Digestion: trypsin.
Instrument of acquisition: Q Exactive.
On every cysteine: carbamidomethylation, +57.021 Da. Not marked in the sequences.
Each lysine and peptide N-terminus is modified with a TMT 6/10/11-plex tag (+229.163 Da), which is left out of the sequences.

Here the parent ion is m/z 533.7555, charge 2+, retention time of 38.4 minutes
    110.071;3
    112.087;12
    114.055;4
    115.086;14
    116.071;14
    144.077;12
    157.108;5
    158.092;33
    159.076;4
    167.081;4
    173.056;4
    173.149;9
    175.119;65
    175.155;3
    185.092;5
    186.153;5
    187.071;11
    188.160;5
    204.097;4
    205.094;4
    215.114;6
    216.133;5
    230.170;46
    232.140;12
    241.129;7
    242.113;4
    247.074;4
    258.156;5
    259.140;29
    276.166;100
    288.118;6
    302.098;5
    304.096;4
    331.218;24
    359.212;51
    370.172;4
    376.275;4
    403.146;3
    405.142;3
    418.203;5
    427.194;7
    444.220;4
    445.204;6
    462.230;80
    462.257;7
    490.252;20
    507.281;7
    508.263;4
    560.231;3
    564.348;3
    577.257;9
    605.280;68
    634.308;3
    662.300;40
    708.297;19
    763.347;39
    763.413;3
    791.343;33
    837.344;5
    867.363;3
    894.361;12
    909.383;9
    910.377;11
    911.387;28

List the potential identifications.
EMN[Deamidated]GETR 99%

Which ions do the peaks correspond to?
112.087 is imm R-NH3, 157.108 is y1-H2O, 158.092 is y1-NH3, 159.076 is int. GE-CO, 173.056 is int. N[Deamidated]G, 175.119 is y1, 187.071 is int. GE, 230.170 is whole tag, 247.074 is int. MN[Deamidated], 258.156 is y2-H2O, 259.140 is y2-NH3, 276.166 is y2, 288.118 is int. GET, 302.098 is int. N[Deamidated]GE, 304.096 is int. MN[Deamidated]G, 331.218 is a1, 359.212 is b1, 403.146 is int. N[Deamidated]GET, 444.220 is y4-H2O, 445.204 is y4-NH3, 462.230 is y4, 462.257 is a2, 490.252 is b2, 560.231 is y5-NH3, 577.257 is y5, 605.280 is b3, 634.308 is a4, 662.300 is b4, 708.297 is y6, 763.347 is a5, 791.343 is b5

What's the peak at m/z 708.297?
m/z 708.297, ion y6, the last 6 residues (MNGETR), charge 1+.

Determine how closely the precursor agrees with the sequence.
Expected m/z 533.7555; deviation +0.1 ppm.

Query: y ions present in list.
y1, y2, y4, y5 and y6.

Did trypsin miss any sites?
Zero.